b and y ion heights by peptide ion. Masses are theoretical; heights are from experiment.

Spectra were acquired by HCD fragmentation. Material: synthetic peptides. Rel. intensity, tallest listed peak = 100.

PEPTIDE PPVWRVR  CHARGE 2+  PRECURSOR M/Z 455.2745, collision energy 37
175.119,18.9 [y1];
195.113,4.0 [b2];
274.187,5.6 [y2];
294.181,2.2 [b3];
308.688,2.9 [y4 2+];
358.222,4.5 [y5 2+];
406.748,100.0 [y6 2+];
430.288,2.2 [y3];
480.261,1.1 [b4];
616.368,8.9 [y4];
636.362,3.8 [b5];
715.436,9.3 [y5];
735.430,1.9 [b6];
812.489,27.5 [y6]

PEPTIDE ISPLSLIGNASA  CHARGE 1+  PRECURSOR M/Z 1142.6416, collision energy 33
177.087,2.0 [y2];
201.123,18.2 [b2];
248.124,2.3 [y3];
298.176,97.3 [b3];
362.167,2.4 [y4];
411.260,100.0 [b4];
419.188,5.2 [y5];
498.292,56.5 [b5];
532.273,15.2 [y6];
611.376,75.8 [b6];
645.357,3.4 [y7];
724.460,12.7 [b7];
781.482,4.0 [b8];
895.525,3.7 [b9];
942.525,8.2 [y10];
966.562,8.1 [b10]

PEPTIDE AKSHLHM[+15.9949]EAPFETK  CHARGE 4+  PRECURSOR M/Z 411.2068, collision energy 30
147.113,28.6 [y1];
200.139,11.4 [b2];
212.619,2.3 [b4 2+];
225.463,1.9 [b6 3+];
248.160,63.9 [y2];
269.161,2.8 [b5 2+];
274.474,17.9 [b7 3+];
311.166,41.3 [y5 2+];
317.489,57.3 [b8 3+];
337.690,41.8 [b6 2+];
341.168,19.0 [b9 3+];
377.203,32.4 [y3];
411.206,57.0 [y7 2+];
411.208,57.0 [b7 2+];
424.230,6.6 [b4];
475.729,100.0 [b8 2+];
499.238,2.8 [b13 3+];
511.248,59.7 [b9 2+];
524.271,81.9 [y4];
537.314,6.8 [b5];
621.324,98.0 [y5];
633.308,1.8 [b11 2+];
674.373,9.7 [b6];
692.361,2.3 [y6];
950.451,1.1 [b8]

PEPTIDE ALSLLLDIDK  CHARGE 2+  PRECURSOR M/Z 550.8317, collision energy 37
147.113,31.1 [y1];
185.128,100.0 [b2];
262.140,78.9 [y2];
272.160,39.4 [b3];
375.224,61.7 [y3];
385.245,9.0 [b4];
490.251,80.9 [y4];
498.329,1.8 [b5];
603.335,93.8 [y5];
716.419,99.3 [y6];
829.503,28.9 [y7];
916.535,98.8 [y8];
1029.619,1.9 [y9]

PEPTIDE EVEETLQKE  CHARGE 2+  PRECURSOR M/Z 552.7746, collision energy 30
148.060,18.9 [y1];
229.118,34.0 [b2];
276.155,100.0 [y2];
309.676,3.5 [y5 2+];
358.161,6.9 [b3];
374.198,0.5 [y6 2+];
404.214,38.1 [y3];
438.719,1.5 [y7 2+];
479.248,1.1 [b8 2+];
487.203,2.5 [b4];
517.298,29.8 [y4];
588.251,2.8 [b5];
618.346,49.8 [y5];
701.335,1.4 [b6];
747.388,34.2 [y6];
829.394,0.6 [b7];
876.431,55.3 [y7];
957.489,0.3 [b8];
975.499,2.7 [y8]

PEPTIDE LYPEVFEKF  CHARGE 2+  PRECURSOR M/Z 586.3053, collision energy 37
166.086,38.5 [y1];
277.155,39.1 [b2];
294.181,100.0 [y2];
423.224,43.1 [y3];
448.232,70.8 [y7 2+];
529.763,1.6 [y8 2+];
570.292,65.0 [y4];
669.361,59.6 [y5];
749.387,4.5 [b6];
798.403,35.5 [y6];
895.456,73.7 [y7];
1058.519,2.6 [y8]

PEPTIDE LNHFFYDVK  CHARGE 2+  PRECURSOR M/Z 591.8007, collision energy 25
147.113,23.0 [y1];
228.134,8.4 [b2];
246.181,100.0 [y2];
361.208,4.5 [y3];
365.193,26.5 [b3];
478.237,82.0 [y7 2+];
512.262,12.8 [b4];
518.748,1.4 [b8 2+];
524.271,5.7 [y4];
535.259,33.1 [y8 2+];
659.330,9.9 [b5];
671.340,18.7 [y5];
818.408,38.0 [y6];
822.393,7.8 [b6];
937.420,62.2 [b7];
955.467,26.5 [y7];
1036.489,11.7 [b8];
1069.510,1.7 [y8]